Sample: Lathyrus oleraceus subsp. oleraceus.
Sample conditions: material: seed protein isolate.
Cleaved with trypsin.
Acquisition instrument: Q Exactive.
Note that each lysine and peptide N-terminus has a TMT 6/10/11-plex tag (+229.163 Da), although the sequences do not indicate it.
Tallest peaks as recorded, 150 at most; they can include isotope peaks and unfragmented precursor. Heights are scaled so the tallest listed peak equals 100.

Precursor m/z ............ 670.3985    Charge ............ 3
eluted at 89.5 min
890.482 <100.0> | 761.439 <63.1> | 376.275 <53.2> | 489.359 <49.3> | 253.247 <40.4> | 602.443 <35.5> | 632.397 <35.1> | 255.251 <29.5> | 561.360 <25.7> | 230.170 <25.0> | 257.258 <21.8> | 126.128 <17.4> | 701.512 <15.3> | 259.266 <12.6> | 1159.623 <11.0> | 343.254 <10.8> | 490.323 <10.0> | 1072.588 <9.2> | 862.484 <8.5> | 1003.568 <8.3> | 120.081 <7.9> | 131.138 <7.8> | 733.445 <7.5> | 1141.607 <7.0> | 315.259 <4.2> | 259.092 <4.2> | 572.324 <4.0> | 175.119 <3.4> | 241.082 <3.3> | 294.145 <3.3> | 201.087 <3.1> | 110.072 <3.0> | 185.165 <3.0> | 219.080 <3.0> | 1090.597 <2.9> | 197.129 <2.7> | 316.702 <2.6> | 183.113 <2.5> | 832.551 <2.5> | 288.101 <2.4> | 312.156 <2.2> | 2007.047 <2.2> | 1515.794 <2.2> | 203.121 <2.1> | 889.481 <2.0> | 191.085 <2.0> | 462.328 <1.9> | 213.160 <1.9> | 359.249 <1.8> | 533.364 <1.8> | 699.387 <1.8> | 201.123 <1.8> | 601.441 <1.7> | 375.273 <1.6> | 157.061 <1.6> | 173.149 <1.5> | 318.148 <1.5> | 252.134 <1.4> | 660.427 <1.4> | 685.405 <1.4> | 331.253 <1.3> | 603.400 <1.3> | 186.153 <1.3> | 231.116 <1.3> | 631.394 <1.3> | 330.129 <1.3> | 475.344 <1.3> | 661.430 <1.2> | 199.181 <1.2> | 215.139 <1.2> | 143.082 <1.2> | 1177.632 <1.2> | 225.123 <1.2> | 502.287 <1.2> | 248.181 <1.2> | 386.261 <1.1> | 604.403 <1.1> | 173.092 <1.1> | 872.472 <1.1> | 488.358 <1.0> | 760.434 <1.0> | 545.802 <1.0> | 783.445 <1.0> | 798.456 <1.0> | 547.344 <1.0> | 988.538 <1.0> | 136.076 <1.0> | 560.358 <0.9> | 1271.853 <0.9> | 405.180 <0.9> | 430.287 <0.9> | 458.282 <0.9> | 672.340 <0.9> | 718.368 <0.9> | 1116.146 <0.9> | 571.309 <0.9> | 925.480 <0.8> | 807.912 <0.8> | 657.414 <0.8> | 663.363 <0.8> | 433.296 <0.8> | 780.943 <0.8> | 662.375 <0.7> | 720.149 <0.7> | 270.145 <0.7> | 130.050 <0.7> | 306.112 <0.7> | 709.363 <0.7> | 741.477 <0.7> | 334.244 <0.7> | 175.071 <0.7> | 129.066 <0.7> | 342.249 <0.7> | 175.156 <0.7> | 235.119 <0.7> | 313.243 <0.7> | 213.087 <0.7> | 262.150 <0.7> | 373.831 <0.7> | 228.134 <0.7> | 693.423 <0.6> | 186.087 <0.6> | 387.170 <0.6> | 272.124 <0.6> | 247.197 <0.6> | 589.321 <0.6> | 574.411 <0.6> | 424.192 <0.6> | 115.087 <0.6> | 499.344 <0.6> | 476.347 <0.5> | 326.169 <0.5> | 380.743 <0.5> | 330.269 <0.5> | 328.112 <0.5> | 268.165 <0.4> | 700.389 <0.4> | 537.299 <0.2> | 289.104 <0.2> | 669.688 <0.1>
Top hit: LFAAEEISSMVLIK
Certainty: 0.99
Alternative assignments: -
Monoisotopic mass: 2008.1684 Da
Mass error: +2.6 ppm
Bond coverage: 13 of 13
Species: Pisum sativum
Observed mass: 2008.174 Da
Residues whose order the peaks leave open: none
Interpreted peaks: 115.087 [int(AA-28)], 120.081 [Imm-F], 126.128 [reporter ion], 131.138 [reporter ion], 143.082 [int(AA)], 157.061 [int(SS-18)], 173.092 [int(AE-28)], 175.071 [int(SS)], 183.113 [int(IS-18)], 185.165 [int(VL-28)], 191.085 [int(SM-28)], 201.087 [int(AE)], 201.123 [int(IS)], 203.121 [int(MV-28)], 213.160 [int(VL)], 219.080 [int(SM)], 230.170 [whole tag], 231.116 [int(MV)], 241.082 [int(EE-18)], 259.092 [int(EE)], 272.124 [int(AAE)], 288.101 [int(SSM-18)], 289.104 [int(SSM-18) isotope], 306.112 [int(SSM)], 315.259 [a1], 318.148 [int(SMV)], 330.129 [int(AEE)], 343.254 [b1], 359.249 [y1-17], 376.275 [y1], 405.180 [int(SSMV)], 462.328 [a2], 489.359 [y2], 490.323 [b2], 533.364 [a3], 560.358 [y8^2+], 561.360 [b3], 602.443 [y3], 604.403 [a4], 632.397 [b4], 701.512 [y4], 733.445 [a5], 760.434 [y12^2+], 761.439 [b5], 832.551 [y5], 862.484 [a6], 872.472 [b6-18], 890.482 [b6], 1003.568 [b7], 1072.588 [b8-18], 1090.597 [b8], 1159.623 [b9-18], 1177.632 [b9]